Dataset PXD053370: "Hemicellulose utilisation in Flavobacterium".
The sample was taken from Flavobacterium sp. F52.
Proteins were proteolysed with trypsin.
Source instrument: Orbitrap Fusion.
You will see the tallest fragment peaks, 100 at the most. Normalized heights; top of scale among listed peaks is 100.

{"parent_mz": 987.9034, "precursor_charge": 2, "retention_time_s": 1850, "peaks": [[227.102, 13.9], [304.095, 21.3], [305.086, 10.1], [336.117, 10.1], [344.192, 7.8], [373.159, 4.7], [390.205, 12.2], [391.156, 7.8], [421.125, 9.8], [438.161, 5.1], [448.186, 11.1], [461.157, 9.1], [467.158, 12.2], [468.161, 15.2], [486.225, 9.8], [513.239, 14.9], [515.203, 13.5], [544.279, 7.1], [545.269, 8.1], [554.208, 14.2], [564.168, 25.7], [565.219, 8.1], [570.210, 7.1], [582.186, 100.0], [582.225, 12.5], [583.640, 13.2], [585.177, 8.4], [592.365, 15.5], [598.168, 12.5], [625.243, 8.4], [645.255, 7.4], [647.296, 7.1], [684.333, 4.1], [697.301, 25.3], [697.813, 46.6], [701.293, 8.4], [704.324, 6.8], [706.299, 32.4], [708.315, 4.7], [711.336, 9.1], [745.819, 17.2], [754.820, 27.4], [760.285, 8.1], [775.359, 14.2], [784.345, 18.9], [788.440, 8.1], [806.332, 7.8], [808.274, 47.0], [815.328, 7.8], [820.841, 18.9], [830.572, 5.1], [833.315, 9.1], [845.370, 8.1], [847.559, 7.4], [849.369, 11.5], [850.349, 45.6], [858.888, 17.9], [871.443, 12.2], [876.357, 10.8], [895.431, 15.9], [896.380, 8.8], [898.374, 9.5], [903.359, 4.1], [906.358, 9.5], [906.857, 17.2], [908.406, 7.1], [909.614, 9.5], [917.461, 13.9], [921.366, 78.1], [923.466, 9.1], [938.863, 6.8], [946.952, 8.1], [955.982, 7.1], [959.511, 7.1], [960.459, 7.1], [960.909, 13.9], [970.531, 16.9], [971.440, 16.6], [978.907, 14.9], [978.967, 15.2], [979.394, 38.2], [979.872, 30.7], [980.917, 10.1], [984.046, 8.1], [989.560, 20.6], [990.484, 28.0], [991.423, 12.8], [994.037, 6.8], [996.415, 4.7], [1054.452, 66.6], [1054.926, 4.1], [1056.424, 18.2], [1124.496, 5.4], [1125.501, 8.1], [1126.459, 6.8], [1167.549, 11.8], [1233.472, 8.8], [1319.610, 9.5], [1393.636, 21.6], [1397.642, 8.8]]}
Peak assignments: int. PE = 227.102; int. N[+0.9840]GM = 304.095; b3 = 336.117; y3 = 390.205; b4 = 467.158; int. PEIGF = 544.279; b5-H2O = 564.168; b5 = 582.186; y13++ = 697.301; y6 = 706.299; y14-H2O++ = 745.819; y14++ = 754.820; b7 = 808.274; y8-NH3 = 833.315; y8 = 850.349; b8-H2O = 903.359; y17++ = 906.358; y17++ M+1 = 906.857; b8 = 921.366; prec-H2O++ = 978.907; prec-NH3++ = 979.394; y10 = 1054.452; y11 = 1167.549; y13 = 1393.636
ID: YN[+0.9840]GMDPEIGFGSSNDDQK
Conf.: near certain
Modified residues: deamidation on N2 | Elemental formula: C82H119N21O34S | Calculated mass: 1973.7949 Da | Precursor error: -1.3 ppm | Share of listed intensity explained: 44% | Measured neutral mass: 1973.792 Da | Residues the ladder does not order: N2-G3, P6-E7, G9-F10, G11-S12, S13-D15, D16-K18